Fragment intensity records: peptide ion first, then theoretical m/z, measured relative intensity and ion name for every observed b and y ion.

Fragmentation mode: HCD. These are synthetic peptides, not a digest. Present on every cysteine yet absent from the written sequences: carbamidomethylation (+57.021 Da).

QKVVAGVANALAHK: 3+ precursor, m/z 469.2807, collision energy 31
[147.11:43] (y1)
[234.65:2] (y4²⁺)
[257.16:4] (b2)
[270.17:6] (y5²⁺)
[284.17:44] (y2)
[292.18:2] (b6²⁺)
[327.19:30] (y6²⁺)
[341.72:7] (b7²⁺)
[355.21:40] (y3)
[362.71:44] (y7²⁺)
[377.23:10] (b8²⁺)
[412.24:5] (y8²⁺)
[434.26:4] (b9²⁺)
[440.75:16] (y9²⁺)
[455.30:5] (b4)
[468.29:57] (y4)
[476.27:23] (y10²⁺)
[525.81:13] (y11²⁺)
[526.32:7] (b11²⁺)
[539.33:65] (y5)
[575.34:12] (y12²⁺)
[583.36:28] (b6)
[630.36:4] (b13²⁺)
[639.39:3] (y13²⁺)
[653.37:100] (y6)
[682.42:20] (b7)
[724.41:83] (y7)
[753.46:11] (b8)
[880.50:11] (y9)
[951.54:14] (y10)

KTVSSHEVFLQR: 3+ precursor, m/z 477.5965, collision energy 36
[175.12:40] (y1)
[230.15:2] (b2)
[303.18:16] (y2)
[320.67:15] (b6²⁺)
[385.20:15] (b7²⁺)
[416.26:32] (y3)
[434.73:2] (b8²⁺)
[464.75:43] (y7²⁺)
[503.28:8] (b5)
[508.27:14] (y8²⁺)
[551.79:22] (y9²⁺)
[563.33:98] (y4)
[601.32:12] (y10²⁺)
[640.34:11] (b6)
[651.84:13] (y11²⁺)
[662.40:100] (y5)
[769.38:4] (b7)
[791.44:96] (y6)
[868.45:1] (b8)
[928.50:21] (y7)
[1015.53:14] (y8)
[1102.56:33] (y9)

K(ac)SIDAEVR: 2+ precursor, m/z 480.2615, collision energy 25
[175.12:9] (y1)
[258.14:48] (b2)
[274.19:21] (y2)
[371.23:15] (b3)
[403.23:9] (y3)
[474.27:31] (y4)
[486.26:8] (b4)
[589.29:66] (y5)
[686.34:3] (b6)
[702.38:100] (y6)
[789.41:75] (y7)

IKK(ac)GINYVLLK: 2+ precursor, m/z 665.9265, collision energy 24
[147.11:20] (y1)
[242.19:40] (b2)
[260.20:18] (y2)
[373.28:13] (y3)
[412.29:32] (b3)
[472.35:3] (y4)
[479.79:6] (b8²⁺)
[536.33:12] (b9²⁺)
[545.34:21] (y9²⁺)
[582.40:6] (b5)
[592.87:3] (b10²⁺)
[609.38:78] (y10²⁺)
[635.41:4] (y5)
[749.46:10] (y6)
[859.50:2] (b7)
[862.54:6] (y7)
[919.56:60] (y8)
[958.57:13] (b8)
[1071.66:22] (b9)
[1089.67:100] (y9)
[1184.74:16] (b10)

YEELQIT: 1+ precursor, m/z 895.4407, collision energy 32
[120.07:10] (y1)
[233.15:3] (y2)
[293.11:80] (b2)
[422.16:100] (b3)
[535.24:33] (b4)
[663.30:15] (b5)
[776.38:4] (b6)

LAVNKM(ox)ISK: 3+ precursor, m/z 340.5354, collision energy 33
[147.11:64] (y1)
[185.13:38] (b2)
[234.14:100] (y2)
[284.20:2] (b3)
[311.68:7] (y5²⁺)
[347.23:39] (y3)
[368.70:46] (y6²⁺)
[393.73:3] (b7²⁺)
[398.24:1] (b4)
[418.24:17] (y7²⁺)
[437.25:1] (b8²⁺)
[453.76:10] (y8²⁺)
[494.26:47] (y4)
[622.36:30] (y5)
[736.40:55] (y6)
[835.47:2] (y7)

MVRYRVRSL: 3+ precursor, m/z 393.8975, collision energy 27
[132.10:100] (y1)
[219.13:38] (y2)
[231.12:25] (b2)
[353.69:75] (b5²⁺)
[375.24:38] (y3)
[387.22:25] (b3)
[397.24:75] (y6²⁺)
[474.30:75] (y4)
[475.29:50] (y7²⁺)
[481.28:100] (b7²⁺)